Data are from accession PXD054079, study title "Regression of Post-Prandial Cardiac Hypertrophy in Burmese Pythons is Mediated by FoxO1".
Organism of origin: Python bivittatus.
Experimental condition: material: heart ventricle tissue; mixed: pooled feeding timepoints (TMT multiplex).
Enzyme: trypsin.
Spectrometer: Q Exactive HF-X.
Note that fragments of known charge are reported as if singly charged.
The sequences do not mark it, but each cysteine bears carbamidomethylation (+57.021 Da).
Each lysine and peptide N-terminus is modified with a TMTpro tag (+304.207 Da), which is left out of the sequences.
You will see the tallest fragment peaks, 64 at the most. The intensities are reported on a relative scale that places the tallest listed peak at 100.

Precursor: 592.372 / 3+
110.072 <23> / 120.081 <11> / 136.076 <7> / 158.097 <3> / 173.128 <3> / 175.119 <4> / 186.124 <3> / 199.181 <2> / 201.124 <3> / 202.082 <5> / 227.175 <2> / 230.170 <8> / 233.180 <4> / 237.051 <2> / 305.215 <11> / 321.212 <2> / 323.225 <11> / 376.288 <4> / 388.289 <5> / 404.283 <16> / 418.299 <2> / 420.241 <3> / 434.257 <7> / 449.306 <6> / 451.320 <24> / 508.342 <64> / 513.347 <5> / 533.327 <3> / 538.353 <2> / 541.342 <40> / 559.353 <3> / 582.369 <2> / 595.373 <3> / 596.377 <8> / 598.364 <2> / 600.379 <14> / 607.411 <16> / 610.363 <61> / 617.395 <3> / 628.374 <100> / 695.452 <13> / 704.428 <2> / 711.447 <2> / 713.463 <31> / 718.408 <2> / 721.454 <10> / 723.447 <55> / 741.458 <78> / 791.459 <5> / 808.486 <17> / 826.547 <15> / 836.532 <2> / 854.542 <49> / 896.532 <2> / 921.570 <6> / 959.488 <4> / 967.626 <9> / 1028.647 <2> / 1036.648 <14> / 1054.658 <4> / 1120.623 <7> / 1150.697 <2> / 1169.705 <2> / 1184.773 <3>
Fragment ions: y1 = 451.320 | y2 = 508.342 | y3 = 607.411 | y4 = 721.454 | y5 = 808.486 | y6 = 921.570 | b1 = 404.283 | b2 = 541.342 | b3 = 628.374 | b4 = 741.458 | b5 = 854.542 | b6 = 967.626 | b7 = 1054.658 | y4-NH3 = 704.428 | y5-NH3 = 791.459 | b3-H2O = 610.363 | b4-H2O = 723.447 | b5-H2O = 836.532 | b7-H2O = 1036.648 | b8-H2O = 1150.697 | a1 = 376.288 | a2 = 513.347 | a3 = 600.379 | a4 = 713.463 | a5 = 826.547 | internal-SL-CO = 173.128 | internal-LL-CO = 199.181 | internal-SL = 201.124 | internal-SN = 202.082 | internal-LL = 227.175 | imm H = 110.072 | whole tag = 305.215
Peptide: VHSLLLSNVGK
Assignment confidence: high, 99%
Also possible: none found
Modifications: only the fixed ones
Molecular formula: C68[13C]14H141N17[15N]4O21
Theoretical neutral mass: 1774.0962 Da
Intensity explained: 83%
Bond coverage: 10 of 10
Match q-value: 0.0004
Protein match: Obscurin-like protein 1 (OBSL1, A0A9F2R4A6)
Organism: Python bivittatus
Observed mass: 1774.094 Da
Stretches of unproven order: none